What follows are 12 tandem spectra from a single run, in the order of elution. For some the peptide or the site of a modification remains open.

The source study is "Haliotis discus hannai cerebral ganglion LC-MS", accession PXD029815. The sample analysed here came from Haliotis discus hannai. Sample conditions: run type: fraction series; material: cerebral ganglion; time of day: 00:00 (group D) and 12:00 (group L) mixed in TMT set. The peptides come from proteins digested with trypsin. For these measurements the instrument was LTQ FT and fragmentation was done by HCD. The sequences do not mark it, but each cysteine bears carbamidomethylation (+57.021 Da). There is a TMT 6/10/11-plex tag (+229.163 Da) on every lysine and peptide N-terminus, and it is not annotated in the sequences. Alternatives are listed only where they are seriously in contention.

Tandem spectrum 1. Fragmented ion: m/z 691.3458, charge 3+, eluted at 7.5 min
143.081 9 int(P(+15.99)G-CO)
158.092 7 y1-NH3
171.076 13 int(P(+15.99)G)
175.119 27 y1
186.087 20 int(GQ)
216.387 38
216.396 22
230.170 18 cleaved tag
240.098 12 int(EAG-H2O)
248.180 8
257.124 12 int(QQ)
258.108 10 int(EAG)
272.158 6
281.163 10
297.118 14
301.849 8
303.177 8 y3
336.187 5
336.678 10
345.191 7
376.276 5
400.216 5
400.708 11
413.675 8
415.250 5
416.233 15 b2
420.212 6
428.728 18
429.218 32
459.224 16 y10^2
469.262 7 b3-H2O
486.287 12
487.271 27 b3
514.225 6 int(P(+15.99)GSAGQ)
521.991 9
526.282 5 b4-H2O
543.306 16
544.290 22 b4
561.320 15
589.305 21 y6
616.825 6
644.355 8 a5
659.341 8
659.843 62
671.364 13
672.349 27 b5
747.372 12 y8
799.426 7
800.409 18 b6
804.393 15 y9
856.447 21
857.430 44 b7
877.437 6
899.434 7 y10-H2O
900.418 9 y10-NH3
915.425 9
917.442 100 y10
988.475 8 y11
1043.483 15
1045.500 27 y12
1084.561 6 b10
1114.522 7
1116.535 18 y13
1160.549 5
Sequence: GEAGQQGVAGAP(+15.99)GSAGQTGAR [90%]
Modified residues: oxidation on P12
Monoisotopic mass: 2071.0245 Da
Cleavages seen: 15 of 20
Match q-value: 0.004
Order taken from the database: G1-E2, S14-A15, G16-T18, G19-A20

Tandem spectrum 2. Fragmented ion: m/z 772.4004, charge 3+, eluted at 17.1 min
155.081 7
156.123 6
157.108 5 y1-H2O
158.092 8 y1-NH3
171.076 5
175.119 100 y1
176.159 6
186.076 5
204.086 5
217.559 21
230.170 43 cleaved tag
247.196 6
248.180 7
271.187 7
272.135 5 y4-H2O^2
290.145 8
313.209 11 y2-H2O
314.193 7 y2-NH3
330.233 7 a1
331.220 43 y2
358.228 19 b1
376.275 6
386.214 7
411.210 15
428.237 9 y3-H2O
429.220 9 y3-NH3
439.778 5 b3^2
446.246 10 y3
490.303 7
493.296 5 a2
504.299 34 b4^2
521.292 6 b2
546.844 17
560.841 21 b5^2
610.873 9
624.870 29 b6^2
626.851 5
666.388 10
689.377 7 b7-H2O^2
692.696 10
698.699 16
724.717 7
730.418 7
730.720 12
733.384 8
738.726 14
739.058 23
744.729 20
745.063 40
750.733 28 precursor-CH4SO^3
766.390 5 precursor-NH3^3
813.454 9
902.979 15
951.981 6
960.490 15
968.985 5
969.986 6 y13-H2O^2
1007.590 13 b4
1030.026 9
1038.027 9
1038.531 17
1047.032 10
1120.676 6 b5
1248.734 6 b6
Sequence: QYKEIQM(+15.99)QTEDDRR as its M+1 isotope [98%]
Modified residues: oxidation on M7
Monoisotopic mass: 2313.1789 Da
Cleavages seen: 9 of 13
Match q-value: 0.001
Order taken from the database: M7-D11

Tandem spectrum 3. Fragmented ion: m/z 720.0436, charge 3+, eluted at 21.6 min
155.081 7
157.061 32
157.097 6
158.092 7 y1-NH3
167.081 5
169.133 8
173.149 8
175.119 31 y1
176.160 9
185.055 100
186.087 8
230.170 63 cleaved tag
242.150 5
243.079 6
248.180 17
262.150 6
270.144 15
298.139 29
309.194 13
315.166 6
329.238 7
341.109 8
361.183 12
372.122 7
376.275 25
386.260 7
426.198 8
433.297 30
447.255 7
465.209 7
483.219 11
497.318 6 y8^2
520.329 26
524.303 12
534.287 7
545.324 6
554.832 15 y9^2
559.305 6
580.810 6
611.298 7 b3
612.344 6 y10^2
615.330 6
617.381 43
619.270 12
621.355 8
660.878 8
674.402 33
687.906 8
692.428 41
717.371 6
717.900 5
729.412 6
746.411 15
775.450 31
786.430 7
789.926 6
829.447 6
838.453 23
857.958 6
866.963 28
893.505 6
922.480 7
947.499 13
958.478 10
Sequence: HEDEGHDDRLSHVLIR as its M+1 isotope [70%]

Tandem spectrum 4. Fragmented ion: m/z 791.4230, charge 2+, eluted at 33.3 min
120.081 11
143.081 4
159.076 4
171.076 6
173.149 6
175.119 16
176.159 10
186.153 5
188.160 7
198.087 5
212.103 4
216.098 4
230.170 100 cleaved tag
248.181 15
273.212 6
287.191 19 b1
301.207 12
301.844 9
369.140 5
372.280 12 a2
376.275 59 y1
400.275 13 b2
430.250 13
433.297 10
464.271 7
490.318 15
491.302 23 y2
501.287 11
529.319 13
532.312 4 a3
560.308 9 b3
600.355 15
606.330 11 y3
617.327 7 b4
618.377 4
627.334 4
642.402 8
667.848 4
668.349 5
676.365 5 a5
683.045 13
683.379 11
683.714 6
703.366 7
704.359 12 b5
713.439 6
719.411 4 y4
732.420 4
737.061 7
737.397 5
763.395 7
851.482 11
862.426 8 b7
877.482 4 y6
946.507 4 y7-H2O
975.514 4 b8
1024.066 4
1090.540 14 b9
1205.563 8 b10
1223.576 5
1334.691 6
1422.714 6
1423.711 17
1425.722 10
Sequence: GLCGSSAIDDK as its M+1 isotope [99%]
Modified residues: only the fixed ones
Monoisotopic mass: 1579.8282 Da
Cleavages seen: 9 of 10
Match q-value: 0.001
Order taken from the database: S6-A7

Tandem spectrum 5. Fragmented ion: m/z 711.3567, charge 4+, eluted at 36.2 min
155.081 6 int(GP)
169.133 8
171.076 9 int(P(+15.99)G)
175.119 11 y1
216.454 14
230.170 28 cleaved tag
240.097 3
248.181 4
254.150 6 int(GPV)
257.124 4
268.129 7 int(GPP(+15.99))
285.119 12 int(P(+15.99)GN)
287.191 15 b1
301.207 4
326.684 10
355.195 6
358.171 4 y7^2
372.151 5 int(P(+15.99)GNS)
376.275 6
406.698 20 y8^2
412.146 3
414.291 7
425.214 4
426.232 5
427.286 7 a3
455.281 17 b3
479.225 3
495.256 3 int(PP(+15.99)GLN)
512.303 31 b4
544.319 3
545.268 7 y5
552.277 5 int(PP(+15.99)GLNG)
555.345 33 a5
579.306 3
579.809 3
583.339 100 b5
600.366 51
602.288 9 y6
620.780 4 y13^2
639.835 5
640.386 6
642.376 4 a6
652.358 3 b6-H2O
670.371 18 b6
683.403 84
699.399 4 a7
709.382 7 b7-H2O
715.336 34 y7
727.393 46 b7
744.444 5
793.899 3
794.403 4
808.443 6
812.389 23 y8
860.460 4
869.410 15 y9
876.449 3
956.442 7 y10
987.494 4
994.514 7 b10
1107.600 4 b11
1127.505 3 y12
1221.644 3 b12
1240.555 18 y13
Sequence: GPAGASGPP(+15.99)GLNGPVGAP(+15.99)GNSGPP(+15.99)GPSGER [70%]

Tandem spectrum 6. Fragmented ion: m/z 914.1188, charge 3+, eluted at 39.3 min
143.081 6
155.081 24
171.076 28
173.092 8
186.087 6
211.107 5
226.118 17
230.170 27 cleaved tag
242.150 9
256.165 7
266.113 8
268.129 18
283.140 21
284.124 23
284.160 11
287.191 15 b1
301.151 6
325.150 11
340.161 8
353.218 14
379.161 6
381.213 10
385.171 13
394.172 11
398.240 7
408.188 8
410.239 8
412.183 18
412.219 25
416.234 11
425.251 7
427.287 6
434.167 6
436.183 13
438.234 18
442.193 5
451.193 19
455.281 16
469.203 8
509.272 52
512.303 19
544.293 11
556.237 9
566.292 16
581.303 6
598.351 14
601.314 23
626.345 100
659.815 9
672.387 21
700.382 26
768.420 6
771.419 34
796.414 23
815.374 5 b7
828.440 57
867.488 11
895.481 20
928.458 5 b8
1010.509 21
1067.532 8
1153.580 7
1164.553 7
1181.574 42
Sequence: GPSGDDGLTGPAGPSGPPGPPGPPGYGPV [60%]

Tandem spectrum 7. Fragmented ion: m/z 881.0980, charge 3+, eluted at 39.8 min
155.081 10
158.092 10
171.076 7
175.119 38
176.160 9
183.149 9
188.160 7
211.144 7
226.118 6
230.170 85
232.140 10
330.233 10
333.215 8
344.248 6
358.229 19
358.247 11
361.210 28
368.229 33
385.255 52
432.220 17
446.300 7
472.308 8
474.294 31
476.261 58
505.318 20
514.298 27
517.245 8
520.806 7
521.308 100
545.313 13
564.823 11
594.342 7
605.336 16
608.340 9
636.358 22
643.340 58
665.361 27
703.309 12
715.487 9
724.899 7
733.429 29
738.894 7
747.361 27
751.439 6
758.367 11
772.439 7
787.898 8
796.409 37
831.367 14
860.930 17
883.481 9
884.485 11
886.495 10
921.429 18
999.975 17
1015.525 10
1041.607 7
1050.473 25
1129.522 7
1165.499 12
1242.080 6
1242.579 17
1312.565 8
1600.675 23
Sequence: no reliable match

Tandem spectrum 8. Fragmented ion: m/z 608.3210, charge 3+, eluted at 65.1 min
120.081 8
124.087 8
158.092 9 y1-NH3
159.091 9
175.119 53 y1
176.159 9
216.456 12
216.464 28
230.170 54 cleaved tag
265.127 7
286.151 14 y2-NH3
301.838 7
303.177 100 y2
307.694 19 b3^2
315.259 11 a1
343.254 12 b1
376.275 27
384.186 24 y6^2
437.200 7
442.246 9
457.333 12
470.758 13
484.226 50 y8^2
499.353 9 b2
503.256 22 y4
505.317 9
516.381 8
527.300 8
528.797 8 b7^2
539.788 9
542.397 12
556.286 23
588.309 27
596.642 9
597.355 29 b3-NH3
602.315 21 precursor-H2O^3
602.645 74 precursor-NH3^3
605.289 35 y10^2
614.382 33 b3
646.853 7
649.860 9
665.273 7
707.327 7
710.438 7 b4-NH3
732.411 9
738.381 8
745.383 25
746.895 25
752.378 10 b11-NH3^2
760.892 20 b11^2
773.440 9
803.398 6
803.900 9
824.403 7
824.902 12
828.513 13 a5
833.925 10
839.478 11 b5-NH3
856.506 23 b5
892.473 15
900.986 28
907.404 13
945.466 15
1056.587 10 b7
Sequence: IRDLEAELEAEQR, carrying a sodium ion in place of a proton (+21.982 Da) at an undetermined site [90%]

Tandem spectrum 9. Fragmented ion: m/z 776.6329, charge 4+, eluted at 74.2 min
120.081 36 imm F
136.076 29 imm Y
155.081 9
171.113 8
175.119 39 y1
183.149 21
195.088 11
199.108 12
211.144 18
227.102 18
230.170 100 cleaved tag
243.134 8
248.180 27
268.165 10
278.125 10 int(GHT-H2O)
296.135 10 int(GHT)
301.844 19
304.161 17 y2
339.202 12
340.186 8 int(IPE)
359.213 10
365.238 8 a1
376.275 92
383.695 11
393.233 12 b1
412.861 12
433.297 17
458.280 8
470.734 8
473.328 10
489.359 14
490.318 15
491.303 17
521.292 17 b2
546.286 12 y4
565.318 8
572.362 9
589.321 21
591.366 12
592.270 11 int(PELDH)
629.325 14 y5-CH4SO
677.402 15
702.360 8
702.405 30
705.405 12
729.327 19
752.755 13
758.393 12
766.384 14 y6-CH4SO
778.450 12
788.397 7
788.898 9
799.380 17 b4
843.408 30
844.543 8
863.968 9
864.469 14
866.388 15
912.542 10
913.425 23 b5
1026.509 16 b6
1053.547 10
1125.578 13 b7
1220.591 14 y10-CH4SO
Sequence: YQYDNLVFHGHTIPELDHM(+15.99)LEER as its M+2 isotope [50%]; else YQYDNLVFHGHTIP(+15.99)ELDHMLEER as its M+2 isotope [15%]; else YQYDNLVFH(+15.99)GHTIPELDHMLEER as its M+2 isotope [5%]; else YQYDNLVFHGH(+15.99)TIPELDHMLEER as its M+2 isotope [5%]
Localization is not certain.

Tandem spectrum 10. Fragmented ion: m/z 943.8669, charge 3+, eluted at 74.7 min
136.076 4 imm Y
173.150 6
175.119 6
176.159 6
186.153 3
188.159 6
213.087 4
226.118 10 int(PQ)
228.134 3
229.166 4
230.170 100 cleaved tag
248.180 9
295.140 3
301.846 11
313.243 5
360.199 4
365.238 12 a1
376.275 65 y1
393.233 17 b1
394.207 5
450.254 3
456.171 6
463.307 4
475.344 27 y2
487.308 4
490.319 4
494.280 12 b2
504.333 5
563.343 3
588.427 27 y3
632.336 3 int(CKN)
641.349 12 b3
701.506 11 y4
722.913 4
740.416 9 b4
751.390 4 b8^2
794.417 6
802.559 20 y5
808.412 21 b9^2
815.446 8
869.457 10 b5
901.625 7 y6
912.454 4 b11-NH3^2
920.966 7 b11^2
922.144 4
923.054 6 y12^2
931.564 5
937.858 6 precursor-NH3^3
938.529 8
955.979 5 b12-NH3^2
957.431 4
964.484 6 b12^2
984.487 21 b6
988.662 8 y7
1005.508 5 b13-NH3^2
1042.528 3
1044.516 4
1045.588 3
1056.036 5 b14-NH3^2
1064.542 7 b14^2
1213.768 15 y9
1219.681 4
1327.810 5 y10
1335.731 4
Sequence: YTFVEDCKNPQSVTILVK as its M+1 isotope [99%]
Modified residues: only the fixed ones
Monoisotopic mass: 2827.5762 Da
Cleavages seen: 15 of 17
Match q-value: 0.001
Order taken from the database: C7-K8, P10-Q11

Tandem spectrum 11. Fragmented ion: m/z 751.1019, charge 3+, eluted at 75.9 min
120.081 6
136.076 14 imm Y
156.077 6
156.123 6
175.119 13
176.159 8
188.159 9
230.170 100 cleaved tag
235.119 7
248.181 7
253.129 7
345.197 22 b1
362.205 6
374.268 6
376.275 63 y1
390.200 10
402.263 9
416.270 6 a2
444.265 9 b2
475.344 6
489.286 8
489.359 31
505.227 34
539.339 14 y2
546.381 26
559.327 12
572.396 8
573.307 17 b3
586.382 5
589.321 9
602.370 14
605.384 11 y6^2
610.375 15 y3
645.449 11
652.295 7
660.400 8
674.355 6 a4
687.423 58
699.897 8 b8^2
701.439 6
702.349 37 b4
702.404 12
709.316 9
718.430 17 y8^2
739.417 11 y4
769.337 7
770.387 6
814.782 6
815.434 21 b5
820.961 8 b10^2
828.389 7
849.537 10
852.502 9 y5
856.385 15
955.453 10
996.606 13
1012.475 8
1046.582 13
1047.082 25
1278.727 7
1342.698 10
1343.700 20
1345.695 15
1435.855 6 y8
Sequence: DVEELPEKLEAYK as its M+1 isotope [99%]
Modified residues: only the fixed ones
Monoisotopic mass: 2249.2764 Da
Cleavages seen: 11 of 12
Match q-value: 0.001
Order taken from the database: P6-E7

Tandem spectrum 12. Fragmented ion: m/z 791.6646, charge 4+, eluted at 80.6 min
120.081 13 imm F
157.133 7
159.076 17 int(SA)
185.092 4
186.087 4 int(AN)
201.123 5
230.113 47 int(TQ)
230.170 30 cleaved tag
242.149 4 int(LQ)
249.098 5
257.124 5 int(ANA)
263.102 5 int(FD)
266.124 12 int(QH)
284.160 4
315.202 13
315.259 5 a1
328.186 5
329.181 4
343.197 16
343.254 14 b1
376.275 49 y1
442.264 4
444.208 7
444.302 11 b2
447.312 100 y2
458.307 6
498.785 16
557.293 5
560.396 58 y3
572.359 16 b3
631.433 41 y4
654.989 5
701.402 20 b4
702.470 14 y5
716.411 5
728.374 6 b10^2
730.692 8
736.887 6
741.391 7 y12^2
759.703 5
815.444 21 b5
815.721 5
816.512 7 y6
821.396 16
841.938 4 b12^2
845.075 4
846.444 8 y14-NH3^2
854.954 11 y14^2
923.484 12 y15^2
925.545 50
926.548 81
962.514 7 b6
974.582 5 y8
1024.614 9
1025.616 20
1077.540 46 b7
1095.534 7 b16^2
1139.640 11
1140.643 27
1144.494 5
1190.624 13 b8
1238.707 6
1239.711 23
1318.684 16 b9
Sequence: LTQENFDLQHQVQELDSANAALAK and a sodium ion in place of a proton (+21.982 Da), position not fixed by the fragments [90%]